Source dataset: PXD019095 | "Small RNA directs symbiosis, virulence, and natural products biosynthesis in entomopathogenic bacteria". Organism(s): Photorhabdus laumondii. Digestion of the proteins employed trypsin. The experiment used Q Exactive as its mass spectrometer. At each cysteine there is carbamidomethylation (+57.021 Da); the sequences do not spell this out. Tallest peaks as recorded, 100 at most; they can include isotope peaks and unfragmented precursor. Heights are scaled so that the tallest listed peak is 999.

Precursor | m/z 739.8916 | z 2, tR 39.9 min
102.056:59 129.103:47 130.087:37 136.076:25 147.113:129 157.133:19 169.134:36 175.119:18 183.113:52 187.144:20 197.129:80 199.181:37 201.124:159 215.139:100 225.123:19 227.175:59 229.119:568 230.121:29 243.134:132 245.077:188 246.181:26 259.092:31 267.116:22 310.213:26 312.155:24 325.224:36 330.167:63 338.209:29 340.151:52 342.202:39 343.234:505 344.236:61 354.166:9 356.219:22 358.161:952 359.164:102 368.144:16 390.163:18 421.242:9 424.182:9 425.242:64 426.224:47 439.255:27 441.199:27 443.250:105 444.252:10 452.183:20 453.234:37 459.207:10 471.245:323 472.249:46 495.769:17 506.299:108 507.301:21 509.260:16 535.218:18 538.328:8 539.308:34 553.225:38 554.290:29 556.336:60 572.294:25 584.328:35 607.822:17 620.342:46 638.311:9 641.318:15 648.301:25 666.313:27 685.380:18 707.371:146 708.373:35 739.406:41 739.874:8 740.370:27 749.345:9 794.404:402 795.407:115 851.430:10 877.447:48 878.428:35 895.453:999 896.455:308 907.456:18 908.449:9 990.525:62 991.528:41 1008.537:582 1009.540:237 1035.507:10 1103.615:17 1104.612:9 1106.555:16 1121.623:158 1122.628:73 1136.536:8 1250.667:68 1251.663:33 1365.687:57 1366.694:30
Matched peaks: y1+ +K = 147.113, y2+ +V = 246.181, y3+ +P = 343.234, y4+ +Y = 506.299, y5+ +N = 620.342, y6+ +S = 707.371, y7+ +S = 794.404, y8+ +T = 895.453, y9+ +L = 1008.537, y10+ +L = 1121.623, y11+ +E = 1250.667, y12+ +D = 1365.687, b2+ +LD = 229.119, b3+ +E = 358.161, b4+ +L = 471.245, b5+ +L = 584.328, b6+ +T = 685.380, y1-H2O+ = 129.103, y1-NH3+ = 130.087, y3-H2O+ = 325.224, y8-H2O+ = 877.447, y8-NH3+ = 878.428, y9-H2O+ = 990.525, y9-H2O++ = 495.769, y10-H2O+ = 1103.615, b3-H2O+ = 340.151, b4-H2O+ = 453.234, a2+ = 201.124, a3+ = 330.167, a4+ = 443.250, a5+ = 556.336, int. PV-CO = 169.134, int. LT-CO = 187.144, int. PV = 197.129, int. LL-CO = 199.181, int. LT = 215.139, int. EL-H2O = 225.123, int. LL = 227.175, int. EL = 243.134, int. DE = 245.077, int. ELL-H2O = 338.209, int. ELL = 356.219, int. TSSN = 390.163, int. SSNY = 452.183, immonium E = 102.056, immonium Y = 136.076, b2+ iso1 = 230.121, y3+ iso1 = 344.236, b3+ iso1 = 359.164, a4+ iso1 = 444.252, b4+ iso1 = 472.249, y4+ iso1 = 507.301, y6+ iso1 = 708.373, y7+ iso1 = 795.407, y8+ iso1 = 896.455, y9-H2O+ iso1 = 991.528, y9+ iso1 = 1009.540, y10-H2O+ iso1 = 1104.612, y10+ iso1 = 1122.628, y11+ iso1 = 1251.663, y12+ iso1 = 1366.694
Candidates, best first: {"LDELLTSSNYPVK": 0.99}
Molecular formula: C66H107N15O23; Monoisotopic mass: 1477.7664 Da; Precursor mass error: +1.5 ppm; Share of listed intensity explained: 90%; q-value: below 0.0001; From protein: Flagella biosynthesis regulatory protein FliZ (fliZ, A0A6L9JH51); Precursor neutral mass: 1477.769 Da; Stretches of unproven order: none